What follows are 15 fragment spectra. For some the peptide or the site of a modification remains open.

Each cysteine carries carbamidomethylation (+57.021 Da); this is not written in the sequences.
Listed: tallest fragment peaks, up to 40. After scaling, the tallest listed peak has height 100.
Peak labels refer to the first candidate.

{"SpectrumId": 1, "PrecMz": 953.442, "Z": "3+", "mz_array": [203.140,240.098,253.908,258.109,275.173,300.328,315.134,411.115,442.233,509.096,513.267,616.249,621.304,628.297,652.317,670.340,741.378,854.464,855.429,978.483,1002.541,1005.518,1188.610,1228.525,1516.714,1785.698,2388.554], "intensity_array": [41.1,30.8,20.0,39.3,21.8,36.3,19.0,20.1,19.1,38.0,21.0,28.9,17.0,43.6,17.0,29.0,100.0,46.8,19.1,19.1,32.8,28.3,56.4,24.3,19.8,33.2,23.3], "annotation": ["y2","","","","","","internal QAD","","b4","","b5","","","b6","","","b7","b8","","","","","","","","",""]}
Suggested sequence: AIEQADLLQEEDES(ph)PR(+6)SVLEEMGLA
Assignment confidence: 0.65
Close rivals: AIEQADLLQEEDESPR(+6)S(ph)VLEEMGLA [0.25]

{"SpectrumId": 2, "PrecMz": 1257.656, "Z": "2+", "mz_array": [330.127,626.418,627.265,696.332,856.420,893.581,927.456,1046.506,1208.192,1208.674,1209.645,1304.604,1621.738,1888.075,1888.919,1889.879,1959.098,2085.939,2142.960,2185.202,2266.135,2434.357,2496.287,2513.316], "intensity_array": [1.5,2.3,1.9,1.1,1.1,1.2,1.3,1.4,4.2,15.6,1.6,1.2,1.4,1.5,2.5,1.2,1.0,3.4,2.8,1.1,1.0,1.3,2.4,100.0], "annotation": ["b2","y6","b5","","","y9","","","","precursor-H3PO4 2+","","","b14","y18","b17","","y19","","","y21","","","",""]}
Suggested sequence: R(+6)S(ph)PEAPQPVIAMEEPAVPAPLPK(+4)
Assignment confidence: 0.60

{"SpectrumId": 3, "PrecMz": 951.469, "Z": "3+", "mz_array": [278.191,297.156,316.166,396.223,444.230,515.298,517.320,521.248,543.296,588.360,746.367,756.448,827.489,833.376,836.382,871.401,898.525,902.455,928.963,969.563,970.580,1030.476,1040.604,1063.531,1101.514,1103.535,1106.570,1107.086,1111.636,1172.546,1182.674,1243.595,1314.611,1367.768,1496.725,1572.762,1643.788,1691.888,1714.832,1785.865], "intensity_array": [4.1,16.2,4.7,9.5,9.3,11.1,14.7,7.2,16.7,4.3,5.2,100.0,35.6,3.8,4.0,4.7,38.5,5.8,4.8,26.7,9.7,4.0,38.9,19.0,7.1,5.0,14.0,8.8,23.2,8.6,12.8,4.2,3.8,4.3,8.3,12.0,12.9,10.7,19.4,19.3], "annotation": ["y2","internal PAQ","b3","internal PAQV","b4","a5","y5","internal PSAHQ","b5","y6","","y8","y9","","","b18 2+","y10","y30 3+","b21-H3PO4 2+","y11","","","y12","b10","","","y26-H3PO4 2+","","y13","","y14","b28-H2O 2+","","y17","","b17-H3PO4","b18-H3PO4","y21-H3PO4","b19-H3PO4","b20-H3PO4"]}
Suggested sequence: FPAQVPSAHQPS(ph)ASGGAAAAAAAPAAPAAPR(+6)
Assignment confidence: 0.50
Close rivals: FPAQVPSAHQPSAS(ph)GGAAAAAAAPAAPAAPR(+6) [0.45]

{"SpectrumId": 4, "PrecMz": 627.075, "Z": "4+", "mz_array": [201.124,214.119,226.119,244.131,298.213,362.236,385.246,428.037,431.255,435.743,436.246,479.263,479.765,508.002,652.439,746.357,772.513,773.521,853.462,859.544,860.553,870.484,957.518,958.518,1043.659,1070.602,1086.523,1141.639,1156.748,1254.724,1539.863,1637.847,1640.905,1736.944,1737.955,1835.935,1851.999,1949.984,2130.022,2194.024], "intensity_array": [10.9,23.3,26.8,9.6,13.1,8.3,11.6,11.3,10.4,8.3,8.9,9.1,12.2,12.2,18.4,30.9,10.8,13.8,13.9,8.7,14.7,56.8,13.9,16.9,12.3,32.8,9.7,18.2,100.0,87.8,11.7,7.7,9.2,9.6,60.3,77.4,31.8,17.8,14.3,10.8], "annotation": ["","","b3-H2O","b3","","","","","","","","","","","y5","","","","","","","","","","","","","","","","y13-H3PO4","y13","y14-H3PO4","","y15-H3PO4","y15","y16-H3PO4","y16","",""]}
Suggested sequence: GSVVNVNPTNTR(+6)PQSDT(ph)PEIR(+6)K(+4)
Assignment confidence: 0.60
Close rivals: GSVVNVNPTNTR(+6)PQS(ph)DTPEIR(+6)K(+4) [0.20]; GSVVNVNPTNT(ph)R(+6)PQSDTPEIR(+6)K(+4) [0.10]

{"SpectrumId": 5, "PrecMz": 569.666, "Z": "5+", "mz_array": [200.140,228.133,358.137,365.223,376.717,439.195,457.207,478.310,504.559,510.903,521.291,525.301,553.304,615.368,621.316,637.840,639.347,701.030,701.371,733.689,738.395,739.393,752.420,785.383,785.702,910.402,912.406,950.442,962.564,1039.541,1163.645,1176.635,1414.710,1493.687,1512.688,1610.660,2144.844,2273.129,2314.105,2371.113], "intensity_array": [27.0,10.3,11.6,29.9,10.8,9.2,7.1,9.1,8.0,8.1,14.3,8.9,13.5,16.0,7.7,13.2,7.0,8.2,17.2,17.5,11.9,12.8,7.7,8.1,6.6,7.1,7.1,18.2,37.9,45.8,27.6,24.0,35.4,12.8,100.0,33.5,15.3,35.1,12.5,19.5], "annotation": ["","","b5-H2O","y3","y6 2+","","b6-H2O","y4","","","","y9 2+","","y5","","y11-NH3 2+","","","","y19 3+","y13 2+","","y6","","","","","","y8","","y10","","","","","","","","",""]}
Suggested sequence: SGSGSVGNGSSR(+6)YS(ph)PSQNSPIHHIPSR(+6)
Assignment confidence: 0.30
Close rivals: SGSGS(ph)VGNGSSR(+6)YSPSQNSPIHHIPSR(+6) [0.15]; S(ph)GSGSVGNGSSR(+6)YSPSQNSPIHHIPSR(+6) [0.15]; SGS(ph)GSVGNGSSR(+6)YSPSQNSPIHHIPSR(+6) [0.10]

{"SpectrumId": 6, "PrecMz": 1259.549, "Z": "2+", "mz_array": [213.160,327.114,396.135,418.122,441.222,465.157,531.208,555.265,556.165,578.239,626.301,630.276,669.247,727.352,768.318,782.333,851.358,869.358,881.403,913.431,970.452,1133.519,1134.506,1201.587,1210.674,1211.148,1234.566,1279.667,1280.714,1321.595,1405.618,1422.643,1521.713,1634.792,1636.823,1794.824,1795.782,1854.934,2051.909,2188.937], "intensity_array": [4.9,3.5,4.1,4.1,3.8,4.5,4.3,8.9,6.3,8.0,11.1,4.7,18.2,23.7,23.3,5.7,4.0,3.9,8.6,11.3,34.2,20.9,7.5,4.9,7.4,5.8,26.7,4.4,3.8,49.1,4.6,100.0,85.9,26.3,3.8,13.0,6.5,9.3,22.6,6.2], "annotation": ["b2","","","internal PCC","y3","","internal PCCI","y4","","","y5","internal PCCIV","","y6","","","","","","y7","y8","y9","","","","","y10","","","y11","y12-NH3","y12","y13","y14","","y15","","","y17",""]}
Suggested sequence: LVSS(ph)PCCIVTSTYGWTANMER(+6)
Assignment confidence: 0.75
Close rivals: LVS(ph)SPCCIVTSTYGWTANMER(+6) [0.20]

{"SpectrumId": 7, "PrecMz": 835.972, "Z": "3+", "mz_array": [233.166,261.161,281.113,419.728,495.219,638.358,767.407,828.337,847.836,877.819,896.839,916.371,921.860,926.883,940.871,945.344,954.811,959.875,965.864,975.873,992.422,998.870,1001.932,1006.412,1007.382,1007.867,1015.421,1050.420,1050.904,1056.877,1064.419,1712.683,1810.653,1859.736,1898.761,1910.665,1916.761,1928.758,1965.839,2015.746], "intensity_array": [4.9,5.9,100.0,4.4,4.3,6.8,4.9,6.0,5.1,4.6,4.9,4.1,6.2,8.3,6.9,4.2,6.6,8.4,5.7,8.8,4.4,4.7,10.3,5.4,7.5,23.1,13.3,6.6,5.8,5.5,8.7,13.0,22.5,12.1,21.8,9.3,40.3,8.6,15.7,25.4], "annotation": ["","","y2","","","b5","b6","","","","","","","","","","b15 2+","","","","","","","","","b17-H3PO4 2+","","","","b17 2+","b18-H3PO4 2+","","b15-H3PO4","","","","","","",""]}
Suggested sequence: DEK(+4)K(+4)EES(ph)EES(ph)DDDM(ox)GFGLFD
Assignment confidence: 0.90
Share of listed intensity explained: 38%; Backbone bonds with an ion: 5 of 19; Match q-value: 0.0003; Residues whose order the peaks leave open: D1-E5, S7-G15, F16-G17, F19-D20

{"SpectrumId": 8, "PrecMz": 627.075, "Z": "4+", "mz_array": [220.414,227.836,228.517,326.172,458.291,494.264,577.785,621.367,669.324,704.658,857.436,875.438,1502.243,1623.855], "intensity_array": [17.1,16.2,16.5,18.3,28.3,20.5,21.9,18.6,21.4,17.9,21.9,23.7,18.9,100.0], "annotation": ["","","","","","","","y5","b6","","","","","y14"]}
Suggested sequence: K(+4)GS(ph)VVNVNPTNTR(+6)PQSDTPEIR(+6)
Assignment confidence: 0.40

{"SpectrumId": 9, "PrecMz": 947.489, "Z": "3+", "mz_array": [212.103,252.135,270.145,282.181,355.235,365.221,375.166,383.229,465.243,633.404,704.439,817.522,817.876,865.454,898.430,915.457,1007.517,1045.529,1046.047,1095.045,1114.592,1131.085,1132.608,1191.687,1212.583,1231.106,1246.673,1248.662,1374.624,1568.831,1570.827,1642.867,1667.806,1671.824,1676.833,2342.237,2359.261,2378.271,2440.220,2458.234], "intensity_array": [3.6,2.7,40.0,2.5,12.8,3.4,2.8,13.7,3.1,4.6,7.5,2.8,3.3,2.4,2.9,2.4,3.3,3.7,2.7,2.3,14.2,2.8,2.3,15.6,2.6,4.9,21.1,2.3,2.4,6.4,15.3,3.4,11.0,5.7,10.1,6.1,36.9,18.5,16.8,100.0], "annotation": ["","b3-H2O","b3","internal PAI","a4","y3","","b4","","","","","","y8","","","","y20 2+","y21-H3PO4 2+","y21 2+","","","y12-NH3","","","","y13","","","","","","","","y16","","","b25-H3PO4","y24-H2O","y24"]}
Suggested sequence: TPAIPTAVNLADSR(+6)T(ph)PAAAAAMNLASPR(+6)
Assignment confidence: 0.55
Close rivals: TPAIPTAVNLADS(ph)R(+6)TPAAAAAMNLASPR(+6) [0.25]; TPAIPTAVNLADSR(+6)TPAAAAAMNLAS(ph)PR(+6) [0.05]

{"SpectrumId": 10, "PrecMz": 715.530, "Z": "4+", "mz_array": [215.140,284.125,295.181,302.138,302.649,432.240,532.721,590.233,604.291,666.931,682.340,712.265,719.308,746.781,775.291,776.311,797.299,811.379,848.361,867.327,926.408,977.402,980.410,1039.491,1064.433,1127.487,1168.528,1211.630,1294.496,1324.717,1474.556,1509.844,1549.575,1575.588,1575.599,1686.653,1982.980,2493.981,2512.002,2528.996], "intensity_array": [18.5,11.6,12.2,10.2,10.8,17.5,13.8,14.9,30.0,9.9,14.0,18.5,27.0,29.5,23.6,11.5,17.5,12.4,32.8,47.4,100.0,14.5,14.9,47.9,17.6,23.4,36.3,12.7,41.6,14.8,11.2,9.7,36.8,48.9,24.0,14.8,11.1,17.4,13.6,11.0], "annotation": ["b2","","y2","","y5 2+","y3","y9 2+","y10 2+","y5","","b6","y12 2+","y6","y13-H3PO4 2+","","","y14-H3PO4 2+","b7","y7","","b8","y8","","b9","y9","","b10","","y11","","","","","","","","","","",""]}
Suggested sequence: TLQAHMEDLETS(ph)EDDSEEDGDHNR(+6)
Assignment confidence: 0.95
Share of listed intensity explained: 58%; Backbone bonds with an ion: 16 of 23; Residues whose order the peaks leave open: T1-L2, Q3-M6, T11-S12, G20-D21, N23-R24

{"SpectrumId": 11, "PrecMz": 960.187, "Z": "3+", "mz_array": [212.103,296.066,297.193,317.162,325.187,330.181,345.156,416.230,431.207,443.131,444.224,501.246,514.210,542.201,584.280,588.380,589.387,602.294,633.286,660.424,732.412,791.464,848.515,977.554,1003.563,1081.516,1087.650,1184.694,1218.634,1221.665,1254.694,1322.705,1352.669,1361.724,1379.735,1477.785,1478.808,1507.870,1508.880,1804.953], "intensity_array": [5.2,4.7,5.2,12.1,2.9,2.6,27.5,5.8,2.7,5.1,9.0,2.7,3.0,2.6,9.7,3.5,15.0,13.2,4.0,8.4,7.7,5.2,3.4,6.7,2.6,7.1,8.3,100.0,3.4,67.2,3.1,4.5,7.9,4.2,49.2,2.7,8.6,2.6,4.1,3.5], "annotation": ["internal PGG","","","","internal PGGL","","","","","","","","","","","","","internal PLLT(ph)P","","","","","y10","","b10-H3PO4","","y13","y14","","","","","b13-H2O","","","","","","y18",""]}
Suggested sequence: AVTPPMPLLT(ph)PATPGGLPPAAAVAAAAATAK(+4)
Assignment confidence: 0.25
Close rivals: AVTPPMPLLTPAT(ph)PGGLPPAAAVAAAAATAK(+4) [0.10]; AVT(ph)PPMPLLTPATPGGLPPAAAVAAAAATAK(+4) [0.10]

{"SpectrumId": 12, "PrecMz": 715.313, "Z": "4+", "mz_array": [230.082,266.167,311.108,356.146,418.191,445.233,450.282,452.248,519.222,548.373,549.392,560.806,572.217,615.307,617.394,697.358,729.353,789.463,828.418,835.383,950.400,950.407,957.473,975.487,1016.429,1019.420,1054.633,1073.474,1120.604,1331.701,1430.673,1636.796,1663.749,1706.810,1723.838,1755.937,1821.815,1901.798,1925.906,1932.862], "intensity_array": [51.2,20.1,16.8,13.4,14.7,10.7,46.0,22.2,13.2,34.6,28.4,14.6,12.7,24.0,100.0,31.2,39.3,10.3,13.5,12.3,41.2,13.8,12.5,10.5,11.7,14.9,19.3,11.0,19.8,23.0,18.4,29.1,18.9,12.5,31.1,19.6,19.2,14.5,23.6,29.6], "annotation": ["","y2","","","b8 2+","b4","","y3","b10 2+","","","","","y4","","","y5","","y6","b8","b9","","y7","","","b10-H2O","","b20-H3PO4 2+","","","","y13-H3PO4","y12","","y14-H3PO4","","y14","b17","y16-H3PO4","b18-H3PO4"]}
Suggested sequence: IGHHSTSDDSSAYR(+6)S(ph)VDEVNYWDK(+4)
Assignment confidence: 0.65
Close rivals: IGHHSTSDDSS(ph)AYR(+6)SVDEVNYWDK(+4) [0.30]

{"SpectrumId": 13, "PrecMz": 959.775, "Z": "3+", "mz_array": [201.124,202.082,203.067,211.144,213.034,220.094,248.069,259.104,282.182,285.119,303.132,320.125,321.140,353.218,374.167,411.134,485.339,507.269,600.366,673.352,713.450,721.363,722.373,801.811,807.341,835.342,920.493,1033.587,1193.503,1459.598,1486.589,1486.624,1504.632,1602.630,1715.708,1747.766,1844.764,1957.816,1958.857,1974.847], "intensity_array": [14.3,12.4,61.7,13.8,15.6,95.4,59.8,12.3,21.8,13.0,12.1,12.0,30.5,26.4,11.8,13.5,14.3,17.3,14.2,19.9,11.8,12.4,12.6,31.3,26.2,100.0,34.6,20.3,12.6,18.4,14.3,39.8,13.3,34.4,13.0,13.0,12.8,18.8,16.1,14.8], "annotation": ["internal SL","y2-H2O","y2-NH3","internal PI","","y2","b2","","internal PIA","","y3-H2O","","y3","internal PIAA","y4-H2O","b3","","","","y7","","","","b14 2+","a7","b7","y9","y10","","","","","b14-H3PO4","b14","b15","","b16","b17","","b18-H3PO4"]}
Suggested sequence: SCYSSLHPTSSS(ph)IDLELDK(+4)PIAATSN
Assignment confidence: 0.25
Close rivals: SCYSSLHPTSS(ph)SIDLELDK(+4)PIAATSN [0.25]; SCYSSLHPTS(ph)SSIDLELDK(+4)PIAATSN [0.20]; SCYSSLHPT(ph)SSSIDLELDK(+4)PIAATSN [0.15]

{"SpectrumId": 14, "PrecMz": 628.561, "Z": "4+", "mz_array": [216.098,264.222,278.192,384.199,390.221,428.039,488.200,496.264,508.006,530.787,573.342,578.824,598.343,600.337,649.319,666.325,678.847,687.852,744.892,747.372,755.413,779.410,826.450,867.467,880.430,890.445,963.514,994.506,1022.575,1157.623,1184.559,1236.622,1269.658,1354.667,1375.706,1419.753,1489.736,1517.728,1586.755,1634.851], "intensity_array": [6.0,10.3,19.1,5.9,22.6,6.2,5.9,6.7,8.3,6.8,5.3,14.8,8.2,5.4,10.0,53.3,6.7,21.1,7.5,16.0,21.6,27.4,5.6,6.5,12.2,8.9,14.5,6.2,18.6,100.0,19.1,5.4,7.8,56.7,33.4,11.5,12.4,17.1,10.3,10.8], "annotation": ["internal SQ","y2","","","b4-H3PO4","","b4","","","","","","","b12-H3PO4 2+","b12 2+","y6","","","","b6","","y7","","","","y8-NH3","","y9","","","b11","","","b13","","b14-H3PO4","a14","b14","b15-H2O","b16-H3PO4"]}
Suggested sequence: R(+6)GTS(ph)PR(+6)PPEGGLGYSQLGDDDLK(+4)
Assignment confidence: 0.75
Close rivals: R(+6)GT(ph)SPR(+6)PPEGGLGYSQLGDDDLK(+4) [0.15]

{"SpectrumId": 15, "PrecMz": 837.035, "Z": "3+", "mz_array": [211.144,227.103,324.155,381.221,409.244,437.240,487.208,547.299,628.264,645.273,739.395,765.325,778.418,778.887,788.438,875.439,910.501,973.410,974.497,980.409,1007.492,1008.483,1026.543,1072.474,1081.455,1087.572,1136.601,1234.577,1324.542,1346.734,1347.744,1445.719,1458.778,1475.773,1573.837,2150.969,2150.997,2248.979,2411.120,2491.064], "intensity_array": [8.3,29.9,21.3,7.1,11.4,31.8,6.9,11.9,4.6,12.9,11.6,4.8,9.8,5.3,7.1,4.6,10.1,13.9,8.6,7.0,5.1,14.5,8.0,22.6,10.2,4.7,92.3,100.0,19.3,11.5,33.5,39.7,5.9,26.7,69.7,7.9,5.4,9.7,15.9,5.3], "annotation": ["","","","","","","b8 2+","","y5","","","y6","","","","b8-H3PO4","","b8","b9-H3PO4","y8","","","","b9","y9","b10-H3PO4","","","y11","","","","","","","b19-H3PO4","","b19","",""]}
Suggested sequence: T(ph)VETR(+6)DGQVINETSQHHDDLE
Assignment confidence: 0.60
Close rivals: TVET(ph)R(+6)DGQVINETSQHHDDLE [0.30]

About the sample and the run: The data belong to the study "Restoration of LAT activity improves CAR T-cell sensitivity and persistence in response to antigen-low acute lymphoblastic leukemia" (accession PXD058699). Source organism: Homo sapiens. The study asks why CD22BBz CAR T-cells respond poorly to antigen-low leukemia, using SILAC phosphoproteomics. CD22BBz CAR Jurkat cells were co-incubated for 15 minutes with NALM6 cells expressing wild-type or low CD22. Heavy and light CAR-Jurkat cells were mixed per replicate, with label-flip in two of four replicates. SDS/TCEP lysis, SP3 digestion with Lys-C/trypsin, TiO2 then Fe-NTA phosphopeptide enrichment, high-pH C18 fractionation into 12 concatenated fractions; SILAC (light/medium/heavy) analysed on Q Exactive HF-X. Enzyme used for proteolysis: trypsin. Data acquired on Q Exactive HF-X. These are deconvoluted peaks, so an ion of higher charge, the precursor included, can appear at its 1+ m/z.